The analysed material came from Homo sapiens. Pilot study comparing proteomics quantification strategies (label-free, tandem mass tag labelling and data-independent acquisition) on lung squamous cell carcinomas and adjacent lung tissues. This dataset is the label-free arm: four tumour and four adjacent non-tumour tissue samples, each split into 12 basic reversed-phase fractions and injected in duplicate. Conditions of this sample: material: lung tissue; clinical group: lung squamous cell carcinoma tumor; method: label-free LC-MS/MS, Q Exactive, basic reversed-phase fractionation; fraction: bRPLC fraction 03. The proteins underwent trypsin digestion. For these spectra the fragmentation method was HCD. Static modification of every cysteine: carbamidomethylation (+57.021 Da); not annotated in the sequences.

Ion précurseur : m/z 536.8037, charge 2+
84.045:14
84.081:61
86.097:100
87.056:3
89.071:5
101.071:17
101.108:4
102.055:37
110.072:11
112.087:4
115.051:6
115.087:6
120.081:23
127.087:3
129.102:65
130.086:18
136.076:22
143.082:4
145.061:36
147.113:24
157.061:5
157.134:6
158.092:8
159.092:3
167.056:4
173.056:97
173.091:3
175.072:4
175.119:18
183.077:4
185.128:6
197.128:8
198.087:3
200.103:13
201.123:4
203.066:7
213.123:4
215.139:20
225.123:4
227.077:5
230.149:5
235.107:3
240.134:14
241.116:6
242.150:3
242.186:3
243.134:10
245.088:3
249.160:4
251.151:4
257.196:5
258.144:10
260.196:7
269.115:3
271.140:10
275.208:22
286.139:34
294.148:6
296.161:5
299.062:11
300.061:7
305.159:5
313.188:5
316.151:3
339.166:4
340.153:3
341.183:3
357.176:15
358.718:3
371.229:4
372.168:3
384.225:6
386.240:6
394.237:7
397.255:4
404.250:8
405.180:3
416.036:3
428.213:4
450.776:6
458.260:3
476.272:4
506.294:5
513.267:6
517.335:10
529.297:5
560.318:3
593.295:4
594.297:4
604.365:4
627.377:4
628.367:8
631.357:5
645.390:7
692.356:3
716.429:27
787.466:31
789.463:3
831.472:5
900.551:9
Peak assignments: y(1) +K = 147.113, y(2) +K = 275.208, y(3) +E = 404.250, y(4) +L = 517.335, y(5) +Q = 645.390, y(6) +A = 716.429, y(6)(2+) = 358.718, y(7) +A = 787.466, y(7)(2+) = 394.237, y(8) +L = 900.551, y(8)(2+) = 450.776, b(1) +(+43.01)-E = 173.056, b(2) +L = 286.139, b(3) +A = 357.176, b(4) +A = 428.213, y(1)-H2O = 129.102, y(1)-NH3 = 130.086, y(2)-H2O = 257.196, y(3)-H2O = 386.240, y(5)-H2O = 627.377, y(5)-NH3 = 628.367, b(3)-H2O = 339.166, a(1) = 145.061, a(2) = 258.144, internal AA-CO = 115.087, internal AA = 143.082, internal LA-CO = 157.134, internal LA = 185.128, internal AQ = 200.103, internal LE-CO = 215.139, internal LE-H2O = 225.123, internal QL = 242.150, internal LE = 243.134, internal AAQ = 271.140, internal AQL = 313.188, internal LEK = 371.229, internal LAAQ = 384.225, immonium E-H2O = 84.045, immonium K-NH3 = 84.081, immonium L/I = 86.097, immonium Q = 101.071, immonium K = 101.108, immonium E = 102.055
Shortlist:
1. (+43.01)-ELAAQLEKK | 99%
Chemical formula: C46H81N13O16 | Precursor error: +0.4 ppm | Matched intensity: 71% | Cleavages seen: 8 of 8 | Taxon: Homo sapiens | Observed mass: 1071.593 Da